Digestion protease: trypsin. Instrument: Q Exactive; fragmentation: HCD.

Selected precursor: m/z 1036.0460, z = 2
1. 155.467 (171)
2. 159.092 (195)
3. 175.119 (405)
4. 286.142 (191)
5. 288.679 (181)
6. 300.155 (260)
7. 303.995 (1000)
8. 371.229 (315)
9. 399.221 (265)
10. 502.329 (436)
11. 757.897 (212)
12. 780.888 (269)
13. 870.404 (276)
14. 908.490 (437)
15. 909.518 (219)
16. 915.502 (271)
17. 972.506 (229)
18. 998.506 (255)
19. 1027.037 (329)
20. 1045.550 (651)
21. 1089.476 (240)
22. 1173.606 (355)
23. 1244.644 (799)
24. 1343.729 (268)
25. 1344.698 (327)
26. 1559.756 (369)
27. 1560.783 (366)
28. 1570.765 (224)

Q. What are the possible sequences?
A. LEGVLSEVAQHYQDTLIR
How sure: 99%

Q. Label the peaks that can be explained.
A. 1244.644: y10 | 1045.550: y8 | 908.490: y7 | 502.329: y4 | 175.119: y1 | 1559.756: y13 | 1173.606: y9 | 1027.037: parent-H2O^2 | 371.229: a4 | 1343.729: y11 | 399.221: b4 | 300.155: b3 | 286.142: internal-EGV

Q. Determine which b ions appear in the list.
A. b3 and b4.